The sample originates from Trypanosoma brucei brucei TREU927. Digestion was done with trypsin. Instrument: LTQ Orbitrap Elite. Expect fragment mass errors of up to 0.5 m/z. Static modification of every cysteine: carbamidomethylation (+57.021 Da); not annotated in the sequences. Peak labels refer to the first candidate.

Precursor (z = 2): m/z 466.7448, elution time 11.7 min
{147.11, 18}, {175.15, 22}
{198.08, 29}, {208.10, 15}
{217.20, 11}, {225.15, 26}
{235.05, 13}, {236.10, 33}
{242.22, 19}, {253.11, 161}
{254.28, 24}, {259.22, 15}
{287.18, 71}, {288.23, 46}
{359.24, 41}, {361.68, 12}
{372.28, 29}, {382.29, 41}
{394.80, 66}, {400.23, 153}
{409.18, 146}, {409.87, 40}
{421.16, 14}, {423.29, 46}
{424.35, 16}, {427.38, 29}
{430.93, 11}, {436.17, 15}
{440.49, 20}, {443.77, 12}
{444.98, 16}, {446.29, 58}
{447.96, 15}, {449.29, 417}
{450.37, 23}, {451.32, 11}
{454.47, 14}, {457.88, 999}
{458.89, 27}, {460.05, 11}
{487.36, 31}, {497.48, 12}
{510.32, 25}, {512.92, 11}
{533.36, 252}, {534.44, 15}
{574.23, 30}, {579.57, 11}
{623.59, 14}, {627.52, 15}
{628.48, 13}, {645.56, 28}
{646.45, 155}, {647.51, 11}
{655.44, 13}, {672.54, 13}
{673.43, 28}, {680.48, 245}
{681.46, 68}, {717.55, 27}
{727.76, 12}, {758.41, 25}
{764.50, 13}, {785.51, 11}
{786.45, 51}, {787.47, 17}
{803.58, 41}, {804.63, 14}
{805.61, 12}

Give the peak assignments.
a2 225.15, b2 253.11, y7-H2O++ 400.23, y7++ 409.18, precursor-H2O++ 457.88, b6 673.43, y6 680.48, y6 iso1 681.46, a7 758.41, b7 786.45, b7 iso1 787.47

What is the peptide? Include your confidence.
DHGISYLK
Assignment confidence: almost certain
Other contenders: none close

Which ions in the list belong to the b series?
b2, b6 and b7.

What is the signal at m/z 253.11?
m/z 253.11 is due to b2, that is, the first 2 residues (DH), charge 1+.

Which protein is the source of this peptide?
ATP synthase subunit epsilon, mitochondrial (Tb427.10.5050, P0DPG3), residues 15 to 22.

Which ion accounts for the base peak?
The m/z 457.88 peak is precursor-H2O++, meaning the whole peptide after loss of water.